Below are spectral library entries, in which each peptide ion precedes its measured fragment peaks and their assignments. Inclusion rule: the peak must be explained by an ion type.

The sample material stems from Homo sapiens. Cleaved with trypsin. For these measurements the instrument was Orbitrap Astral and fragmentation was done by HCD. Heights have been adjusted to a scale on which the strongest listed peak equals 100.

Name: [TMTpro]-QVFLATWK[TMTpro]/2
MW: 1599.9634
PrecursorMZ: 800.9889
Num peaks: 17
159.091 18 Imm-W
305.215 43 whole tag
433.271 100 b1
451.319 55 y1
504.346 18 a2
532.341 59 b2
637.398 40 y2
651.414 16 a3
679.408 81 b3
738.442 41 y3
792.493 43 b4
809.482 33 y4
863.526 16 b5
922.572 20 y5
964.578 34 b6
1069.637 25 y6
1168.695 20 y7
Estimated probability: 99%

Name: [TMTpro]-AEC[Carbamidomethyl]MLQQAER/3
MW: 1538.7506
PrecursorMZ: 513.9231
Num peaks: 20
175.119 35 y1
242.150 7 internal LQ
304.161 9 y2
305.214 12 whole tag
348.257 11 a1
375.197 22 y3
376.252 41 b1
485.248 7 y4-H2O
503.255 68 y4
505.293 60 b2
613.299 16 y5-H2O
614.288 25 y5-NH3
631.315 70 y5
637.329 38 a3
665.323 100 b3
744.398 43 y6
768.368 25 a4
796.362 34 b4
875.436 14 y7
909.451 9 b5
Estimated probability: 99%

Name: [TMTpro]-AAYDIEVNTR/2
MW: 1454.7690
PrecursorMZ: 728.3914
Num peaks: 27
112.087 16 Imm-R-NH3
175.118 34 y1
214.117 6 internal VN
216.098 5 internal NT
243.133 7 internal IE
259.139 9 y2-NH3
276.167 11 y2
305.215 9 whole tag
348.257 5 a1
350.132 5 internal AYD
373.183 21 y3-NH3
376.249 12 b1
390.206 7 y3
447.289 19 b2
489.276 44 y4
521.221 7 internal YDIE
610.348 5 b3
713.392 10 y6-H2O
725.378 42 b4
731.403 100 y6
810.472 6 a5
829.406 9 y7-NH3
838.463 7 b5
846.438 6 y7
967.506 23 b6
1080.528 16 y9
1281.640 8 b9
Estimated probability: 99%

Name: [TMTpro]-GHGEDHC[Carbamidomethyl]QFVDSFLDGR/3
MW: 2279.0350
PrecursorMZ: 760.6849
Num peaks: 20
110.073 50 Imm-H
112.086 21 Imm-R-NH3
175.119 26 y1
232.139 96 y2
463.218 23 internal DSFL
541.183 16 internal DHC[Carbamidomethyl]Q
592.302 37 y10^2+
613.271 42 b8^2+
685.363 39 b4
694.351 100 y6
785.336 38 b11-NH3^2+
800.387 79 b5
809.379 38 y7
882.373 46 y15-H2O^2+
937.450 22 b6
1055.529 55 y9
1165.563 24 y10-H2O
1343.608 32 y11
1480.653 22 y12
1781.760 24 y15
Estimated probability: 99%

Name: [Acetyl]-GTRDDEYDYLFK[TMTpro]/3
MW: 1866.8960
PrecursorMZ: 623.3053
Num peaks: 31
120.080 35 Imm-F
136.075 79 Imm-Y
249.159 4 internal YL-CO
251.102 3 internal YD-CO
277.153 1 internal YL
279.097 5 internal YD
285.118 1 b5-H2O^2+
299.699 3 y2^2+
305.213 4 whole tag
357.187 3 b3
360.102 1 internal DDE
451.319 45 y1
472.213 3 b4
570.216 1 b5-NH3
587.241 13 b5
598.387 59 y2
635.766 4 b10^2+
698.271 4 b6-H2O
699.255 2 b6-NH3
711.472 5 y3
716.283 25 b6
851.351 2 a7
861.334 1 b7-H2O
874.538 1 y4
879.347 5 b7
976.364 4 b8-H2O
994.371 100 b8
1129.442 5 a9
1157.434 23 b9
1242.527 4 a10
1270.521 3 b10
Estimated probability: 99%